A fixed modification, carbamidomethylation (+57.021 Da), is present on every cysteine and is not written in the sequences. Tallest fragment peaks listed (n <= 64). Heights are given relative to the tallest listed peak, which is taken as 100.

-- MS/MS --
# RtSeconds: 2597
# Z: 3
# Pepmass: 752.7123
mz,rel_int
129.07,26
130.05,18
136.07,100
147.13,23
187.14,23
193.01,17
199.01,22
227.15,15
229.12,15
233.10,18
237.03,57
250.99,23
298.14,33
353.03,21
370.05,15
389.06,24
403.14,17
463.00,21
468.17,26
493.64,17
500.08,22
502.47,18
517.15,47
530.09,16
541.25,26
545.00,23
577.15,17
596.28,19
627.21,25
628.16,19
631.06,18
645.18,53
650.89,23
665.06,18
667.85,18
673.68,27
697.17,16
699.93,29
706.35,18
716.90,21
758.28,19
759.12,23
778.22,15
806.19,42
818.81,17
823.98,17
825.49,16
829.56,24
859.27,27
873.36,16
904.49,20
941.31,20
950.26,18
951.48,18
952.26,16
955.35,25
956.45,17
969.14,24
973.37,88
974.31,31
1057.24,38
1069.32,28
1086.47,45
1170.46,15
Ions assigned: 389.06 y3 +LEK; 517.15 y4 +Q; 645.18 y5 +Q; 758.28 y6 +I; 859.27 y7 +T; 973.37 y8 +N; 1086.47 y9 +I; 298.14 b5²⁺; 1057.24 b9; 1170.46 b10 +I; 806.19 b14²⁺; 500.08 y4-NH3; 955.35 y8-H2O; 250.99 a2; 136.07 imm. Y; 956.45 y8-H2O+i; 974.31 y8+i
Peptide: YDNMADLYAIINTIQQLEK
Conf.: 99%
Mods: none
Molecular formula: C100H158N24O33S
Calculated mass: 2255.1144 Da
Error: +0.3 ppm
Matched intensity: 40%
Bonds covered: 9 of 18
Taxon: Drosophila melanogaster

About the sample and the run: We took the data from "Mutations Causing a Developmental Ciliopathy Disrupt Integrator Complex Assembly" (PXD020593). Organisms in this study: Drosophila melanogaster and Homo sapiens. Conditions of this sample: strain: S2. For digestion, trypsin was used. Instrument of acquisition: Orbitrap Fusion. The fragment scans are low resolution (about ±0.5 m/z).